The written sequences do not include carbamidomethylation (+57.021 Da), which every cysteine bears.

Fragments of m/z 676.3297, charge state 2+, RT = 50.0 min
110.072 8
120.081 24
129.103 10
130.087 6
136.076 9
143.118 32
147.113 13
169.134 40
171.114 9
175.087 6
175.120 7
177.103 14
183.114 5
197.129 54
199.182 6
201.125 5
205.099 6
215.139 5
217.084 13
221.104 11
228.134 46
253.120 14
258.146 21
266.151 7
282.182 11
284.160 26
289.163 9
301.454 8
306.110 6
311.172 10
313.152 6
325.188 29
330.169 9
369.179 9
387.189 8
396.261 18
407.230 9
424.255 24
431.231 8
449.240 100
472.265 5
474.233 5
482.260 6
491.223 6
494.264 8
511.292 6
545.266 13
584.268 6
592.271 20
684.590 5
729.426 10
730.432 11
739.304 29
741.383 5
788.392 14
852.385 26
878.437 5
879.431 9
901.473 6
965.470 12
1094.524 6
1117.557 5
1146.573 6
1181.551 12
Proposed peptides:
1. GISELLM(ox)TSDNR: very high
Theoretical neutral mass: 1350.6449 Da | Matched intensity: 28% | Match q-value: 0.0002 | Species: Danio rerio | Measured neutral mass: 1350.645 Da
Matched peaks: a(2) = 143.118, b(2) = 171.114, y(1) = 175.120, b(3) = 258.146, y(2) = 289.163, internal ISE = 330.169, b(4)-H2O = 369.179, b(4) = 387.189, y(8)-H2O 2+ = 474.233, b(5)-H2O = 482.260, y(4) = 491.223, y(5) = 592.271, y(6) = 739.304, y(7)-CH4SO = 788.392, y(7) = 852.385, y(8)-CH4SO = 901.473, y(8) = 965.470, y(9) = 1094.524, y(10)-CH4SO = 1117.557, y(10) = 1181.551

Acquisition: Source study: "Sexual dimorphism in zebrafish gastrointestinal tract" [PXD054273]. Biological source: Danio rerio. Sample conditions: material: gastrointestinal tract. The digesting enzyme was trypsin. Note that the data were acquired on Q Exactive HF with HCD fragmentation.